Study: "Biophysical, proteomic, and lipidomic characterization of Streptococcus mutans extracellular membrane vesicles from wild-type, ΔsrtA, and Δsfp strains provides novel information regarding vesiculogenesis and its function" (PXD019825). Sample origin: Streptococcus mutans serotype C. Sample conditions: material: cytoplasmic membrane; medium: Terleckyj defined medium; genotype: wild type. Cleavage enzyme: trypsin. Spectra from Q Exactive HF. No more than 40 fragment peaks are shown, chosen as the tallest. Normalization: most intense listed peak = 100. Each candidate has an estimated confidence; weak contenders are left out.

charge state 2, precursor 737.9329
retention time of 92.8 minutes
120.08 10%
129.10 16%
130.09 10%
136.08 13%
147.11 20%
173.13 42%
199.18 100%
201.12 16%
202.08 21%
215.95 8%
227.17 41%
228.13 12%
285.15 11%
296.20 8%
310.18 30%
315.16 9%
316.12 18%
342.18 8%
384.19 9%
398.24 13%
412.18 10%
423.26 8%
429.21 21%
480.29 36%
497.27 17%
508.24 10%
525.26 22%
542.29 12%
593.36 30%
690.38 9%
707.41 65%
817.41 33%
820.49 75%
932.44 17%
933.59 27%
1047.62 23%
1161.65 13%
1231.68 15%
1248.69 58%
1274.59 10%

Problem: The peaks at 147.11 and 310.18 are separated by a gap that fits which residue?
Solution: Observed difference: 163.07. Matching residue: tyrosine (Y). Residue mass: 163.06.

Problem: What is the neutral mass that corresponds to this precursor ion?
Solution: Multiplying (m/z − 1.00728) by 2 gives a neutral mass of 1473.851 Da.

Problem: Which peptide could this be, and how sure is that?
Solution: LLSNNLINLGLYK
Certainty: 99%

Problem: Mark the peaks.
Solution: 129.10 -> y1-18; 130.09 -> y1-17; 136.08 -> immonium Y; 147.11 -> y1; 173.13 -> internal LS-28; 199.18 -> a2; 201.12 -> internal LS; 202.08 -> internal SN; 227.17 -> b2; 228.13 -> internal NL; 285.15 -> internal NLG; 296.20 -> b3-18; 310.18 -> y2; 315.16 -> internal LSN; 316.12 -> internal SNN; 342.18 -> internal NNL; 398.24 -> internal INLG; 423.26 -> y3; 429.21 -> internal LSNN; 525.26 -> b5-17; 542.29 -> b5; 593.36 -> y5; 690.38 -> y6-17; 707.41 -> y6; 820.49 -> y7; 1047.62 -> y9; 1161.65 -> y10; 1231.68 -> y11-17; 1248.69 -> y11

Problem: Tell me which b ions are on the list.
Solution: b2 and b5.

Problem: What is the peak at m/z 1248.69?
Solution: The signal at m/z 1248.69 corresponds to y11, namely the last 11 residues (SNNLINLGLYK), charge 1+.